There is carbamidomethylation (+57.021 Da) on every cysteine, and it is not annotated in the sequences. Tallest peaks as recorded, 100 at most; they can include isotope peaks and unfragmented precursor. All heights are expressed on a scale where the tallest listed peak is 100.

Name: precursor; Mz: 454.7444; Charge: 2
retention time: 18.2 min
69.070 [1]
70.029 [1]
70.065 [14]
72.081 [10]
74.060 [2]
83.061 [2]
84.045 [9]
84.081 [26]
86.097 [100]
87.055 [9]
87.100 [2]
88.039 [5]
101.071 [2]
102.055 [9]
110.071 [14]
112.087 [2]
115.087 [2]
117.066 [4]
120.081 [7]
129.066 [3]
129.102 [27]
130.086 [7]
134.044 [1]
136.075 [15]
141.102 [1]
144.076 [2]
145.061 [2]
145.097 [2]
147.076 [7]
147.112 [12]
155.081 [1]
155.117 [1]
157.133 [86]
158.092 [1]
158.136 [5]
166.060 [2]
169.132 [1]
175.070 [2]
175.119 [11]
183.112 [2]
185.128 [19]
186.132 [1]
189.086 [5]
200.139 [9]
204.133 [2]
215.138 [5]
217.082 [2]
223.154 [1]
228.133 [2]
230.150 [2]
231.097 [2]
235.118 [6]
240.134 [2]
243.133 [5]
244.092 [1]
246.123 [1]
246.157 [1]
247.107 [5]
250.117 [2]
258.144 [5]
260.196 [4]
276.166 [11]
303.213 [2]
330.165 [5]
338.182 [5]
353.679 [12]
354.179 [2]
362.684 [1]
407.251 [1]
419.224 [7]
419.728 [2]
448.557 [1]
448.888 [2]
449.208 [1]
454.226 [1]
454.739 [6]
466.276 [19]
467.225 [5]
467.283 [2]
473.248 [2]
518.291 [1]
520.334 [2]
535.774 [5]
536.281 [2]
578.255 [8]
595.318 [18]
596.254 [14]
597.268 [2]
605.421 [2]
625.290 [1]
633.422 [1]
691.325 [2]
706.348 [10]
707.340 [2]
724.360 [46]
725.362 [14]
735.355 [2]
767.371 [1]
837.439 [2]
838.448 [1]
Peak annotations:
mz,ion
86.10,immonium L/I
157.13,a2
724.36,y5
129.10,y1-H2O
84.08,immonium K-NH3
185.13,b2
466.28,y3
595.32,y4
136.08,immonium Y
725.36,y5 13C
147.11,y1
353.68,y5-H2O²⁺
706.35,y5-H2O
84.05,immonium E-H2O
102.06,immonium E
578.26,internal EEYR
130.09,y1-NH3
419.22,y6²⁺
215.14,internal LE-CO
158.14,a2 13C
243.13,internal LE
112.09,immonium R-NH3
87.10,immonium L/I 13C
707.34,y5-NH3
303.21,y2
467.28,y3 13C
837.44,y6
354.18,y5-H2O²⁺ 13C
419.73,y6²⁺ 13C
838.45,y6 13C
186.13,b2 13C
362.68,y5²⁺
ID: ALEEYRK
How sure: 99%
Formula: C40H65N11O13 | Monoisotopic mass: 907.4763 Da | Mass error: -2.3 ppm | Bonds covered: 6 of 6 | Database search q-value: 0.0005 | Taxon: Mytilus edulis | Order taken from the database: none

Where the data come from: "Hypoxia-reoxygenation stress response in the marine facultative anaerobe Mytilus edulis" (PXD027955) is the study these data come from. Taxon: Mytilus edulis. Recorded for this sample: material: digestive gland mitochondria; extract: phosphoprotein enrichment; treatment: hypoxia-reoxygenation (10 min anoxia, 15 min reoxygenation). Protease for the digest: trypsin. Instrument of acquisition: Q Exactive.